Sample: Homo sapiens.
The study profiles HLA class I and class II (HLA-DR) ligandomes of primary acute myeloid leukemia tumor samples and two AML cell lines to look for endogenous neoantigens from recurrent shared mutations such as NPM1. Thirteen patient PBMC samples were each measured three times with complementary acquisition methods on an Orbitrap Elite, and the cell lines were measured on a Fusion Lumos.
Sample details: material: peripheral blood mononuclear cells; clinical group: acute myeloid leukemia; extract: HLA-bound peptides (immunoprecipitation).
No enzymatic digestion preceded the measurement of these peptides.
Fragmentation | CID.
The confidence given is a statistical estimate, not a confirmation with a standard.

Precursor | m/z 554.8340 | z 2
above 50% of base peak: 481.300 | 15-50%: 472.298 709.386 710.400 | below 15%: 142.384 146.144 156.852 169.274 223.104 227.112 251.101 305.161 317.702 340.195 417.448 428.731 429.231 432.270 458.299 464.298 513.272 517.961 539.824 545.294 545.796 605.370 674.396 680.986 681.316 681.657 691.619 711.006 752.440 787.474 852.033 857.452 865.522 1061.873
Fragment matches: 472.298 b8 2+, 865.522 y7, 752.440 y6, 605.370 y5, 787.474 b7, 674.396 b6, 340.195 b3-NH3, 227.112 b2-NH3, 305.161 y2-NH3
ID: SRLFAVIRF (confidence 99%)
Formula: C53H85N15O11
Error: -1.7 ppm
Share of listed intensity explained: 23%
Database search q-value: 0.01
From protein: Dolichyl-diphosphooligosaccharide--protein glycosyltransferase subunit STT3B (STT3B, Q8TCJ2)
Location: 87-95
Taxon: Homo sapiens
Order not shown by the fragments: S1-R2, A5-V6